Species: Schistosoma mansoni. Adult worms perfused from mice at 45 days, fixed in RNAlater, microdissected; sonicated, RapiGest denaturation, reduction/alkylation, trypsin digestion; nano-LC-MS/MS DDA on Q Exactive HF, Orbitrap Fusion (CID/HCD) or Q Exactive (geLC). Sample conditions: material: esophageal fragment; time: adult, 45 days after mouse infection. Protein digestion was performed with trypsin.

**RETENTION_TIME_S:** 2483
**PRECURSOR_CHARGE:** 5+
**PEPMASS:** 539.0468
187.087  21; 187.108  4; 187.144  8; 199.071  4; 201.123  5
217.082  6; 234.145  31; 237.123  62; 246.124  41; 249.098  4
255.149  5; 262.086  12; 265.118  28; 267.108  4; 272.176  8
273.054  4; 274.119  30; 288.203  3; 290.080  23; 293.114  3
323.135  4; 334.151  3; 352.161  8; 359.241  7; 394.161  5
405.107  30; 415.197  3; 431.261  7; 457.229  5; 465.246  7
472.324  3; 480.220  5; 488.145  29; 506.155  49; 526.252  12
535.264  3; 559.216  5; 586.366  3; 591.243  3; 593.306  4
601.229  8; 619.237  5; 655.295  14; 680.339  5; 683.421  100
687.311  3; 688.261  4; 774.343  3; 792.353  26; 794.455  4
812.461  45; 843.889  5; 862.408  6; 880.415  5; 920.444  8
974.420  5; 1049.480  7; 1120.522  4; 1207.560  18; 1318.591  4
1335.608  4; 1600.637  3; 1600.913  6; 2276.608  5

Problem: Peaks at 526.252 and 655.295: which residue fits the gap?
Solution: The distance between the peaks is 129.043, which fits the residue mass of glutamate (E), 129.043.

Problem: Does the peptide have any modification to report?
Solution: Yes, report carbamidomethylation on C1.

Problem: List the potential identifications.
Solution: C(+57.02)EDTISWLDVHQSAEKHEYESK
ID confidence: 99%

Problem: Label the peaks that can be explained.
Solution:
b4: 506.155
y2: 234.145
b3: 405.107
b4-H2O: 488.145
y6: 792.353
b2: 290.080
y10: 1207.560
y5: 655.295
a2: 262.086
y4: 526.252
int DVH: 352.161
y7: 920.444
b5-H2O: 601.229
int LDVH: 465.246
y8: 1049.480
b5: 619.237
int DVHQ: 480.220
int HEYE: 559.216
y14 2+: 843.889
b6-H2O: 688.261
y9: 1120.522
y11: 1335.608
y11-NH3: 1318.591
int WLD: 415.197
a5: 591.243
y6-H2O: 774.343
Probable co-eluting peptide: TYEPNLALR, 2+, precursor 538.79. Ions: b2 265.118, y2 288.203, y3 359.241, b3 394.161, y4 472.324, y5 586.366, y6 683.421, y7 812.461